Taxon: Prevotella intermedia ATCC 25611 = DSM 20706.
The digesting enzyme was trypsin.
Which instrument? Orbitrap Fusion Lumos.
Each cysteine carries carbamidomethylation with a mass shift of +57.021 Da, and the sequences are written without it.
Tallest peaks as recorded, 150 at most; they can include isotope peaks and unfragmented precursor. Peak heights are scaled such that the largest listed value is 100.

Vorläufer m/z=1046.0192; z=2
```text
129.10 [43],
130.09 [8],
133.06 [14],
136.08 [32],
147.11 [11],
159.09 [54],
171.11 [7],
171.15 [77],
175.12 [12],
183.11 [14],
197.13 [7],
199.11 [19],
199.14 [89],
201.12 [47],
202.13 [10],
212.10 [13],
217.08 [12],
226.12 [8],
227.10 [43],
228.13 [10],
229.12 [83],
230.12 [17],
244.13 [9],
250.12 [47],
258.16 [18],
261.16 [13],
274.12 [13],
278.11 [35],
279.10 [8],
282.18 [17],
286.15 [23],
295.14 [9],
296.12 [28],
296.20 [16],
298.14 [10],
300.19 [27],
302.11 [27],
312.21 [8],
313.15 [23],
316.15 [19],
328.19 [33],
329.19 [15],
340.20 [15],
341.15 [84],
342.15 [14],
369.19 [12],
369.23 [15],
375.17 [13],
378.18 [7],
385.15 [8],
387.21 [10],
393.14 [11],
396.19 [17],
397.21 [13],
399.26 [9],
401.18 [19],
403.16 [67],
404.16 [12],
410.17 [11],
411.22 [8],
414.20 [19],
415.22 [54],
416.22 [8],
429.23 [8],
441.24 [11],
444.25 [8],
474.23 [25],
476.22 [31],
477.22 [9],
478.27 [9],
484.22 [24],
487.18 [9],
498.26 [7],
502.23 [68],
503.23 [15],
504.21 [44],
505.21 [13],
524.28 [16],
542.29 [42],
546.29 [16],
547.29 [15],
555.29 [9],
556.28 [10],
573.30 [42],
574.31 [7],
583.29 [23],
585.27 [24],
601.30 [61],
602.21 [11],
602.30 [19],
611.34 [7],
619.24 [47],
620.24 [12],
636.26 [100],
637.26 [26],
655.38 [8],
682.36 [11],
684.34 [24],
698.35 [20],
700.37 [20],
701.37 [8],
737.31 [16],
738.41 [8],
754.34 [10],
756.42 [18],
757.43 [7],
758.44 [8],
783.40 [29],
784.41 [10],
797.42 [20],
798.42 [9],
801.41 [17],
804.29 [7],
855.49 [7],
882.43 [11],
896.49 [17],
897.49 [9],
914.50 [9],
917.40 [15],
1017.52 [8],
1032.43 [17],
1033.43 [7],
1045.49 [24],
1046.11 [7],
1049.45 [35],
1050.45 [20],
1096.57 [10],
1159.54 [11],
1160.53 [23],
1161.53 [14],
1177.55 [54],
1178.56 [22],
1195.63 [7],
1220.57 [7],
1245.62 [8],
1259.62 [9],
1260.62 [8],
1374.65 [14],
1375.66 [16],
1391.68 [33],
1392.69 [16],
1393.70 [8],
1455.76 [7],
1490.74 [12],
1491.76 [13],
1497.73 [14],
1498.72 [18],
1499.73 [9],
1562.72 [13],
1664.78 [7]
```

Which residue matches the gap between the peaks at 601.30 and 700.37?
gap=99.07; residue=valine (V); residue mass=99.07

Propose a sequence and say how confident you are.
VVTDWVTIKPNTTPENYN (99%)

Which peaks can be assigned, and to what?
y1+ 133.06
y2+ 296.12
y3+ 410.17
y5+ 636.26
y6+ 737.31
y9+ 1049.45
y10+ 1177.55
y12+ 1391.68
y13+ 1490.74
b2+ 199.14
b3+ 300.19
b4+ 415.22
b5+ 601.30
b6+ 700.37
b7+ 801.41
b8+ 914.50
y2-H2O+ 278.11
y2-NH3+ 279.10
y3-NH3+ 393.14
y5-NH3+ 619.24
y9-NH3+ 1032.43
y10-H2O+ 1159.54
y10-NH3+ 1160.53
y12-NH3+ 1374.65
b3-H2O+ 282.18
b4-H2O+ 397.21
b5-H2O+ 583.29
b6-H2O+ 682.36
b7-H2O+ 783.40
b8-H2O+ 896.49
a2+ 171.15
a5+ 573.30
internal-PNT-H2O 295.14
internal-VTD-H2O 298.14
internal-PNT 313.15
internal-VTD 316.15
internal-PEN 341.15
internal-WVT-H2O 369.19
internal-TDW-H2O 385.15
internal-WVT 387.21
internal-DWV 401.18
internal-TDW 403.16
internal-PNTT 414.20
internal-KPNT 441.24
internal-VTDW 502.23
internal-PENY 504.21
imm(Y) 136.08
imm(W) 159.09
internal-PEN isotope 342.15
internal-TDW isotope 404.16
b4+ isotope 416.22
internal-VTDW isotope 503.23
internal-PENY isotope 505.21
a5+ isotope 574.31
b5+ isotope 602.30
y5-NH3+ isotope 620.24
y5+ isotope 637.26
b6+ isotope 701.37
b7-H2O+ isotope 784.41
b8-H2O+ isotope 897.49
y9-NH3+ isotope 1033.43
y9+ isotope 1050.45
y10-NH3+ isotope 1161.53
y10+ isotope 1178.56
y12-NH3+ isotope 1375.66
y12+ isotope 1392.69
y12+ 2nd isotope 1393.70
y13+ isotope 1491.76

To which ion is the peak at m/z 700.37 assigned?
m/z 700.37 is due to b6+, that is, the first 6 residues (VVTDWV), charge 1+.

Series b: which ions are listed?
b2, b3, b4, b5, b6, b7 and b8.

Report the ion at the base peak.
What appears at m/z 636.26 is y5+, namely the last 5 residues (PENYN), charge 1+.

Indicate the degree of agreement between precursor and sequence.
Theoretical m/z 1046.0233; mass error -3.9 ppm.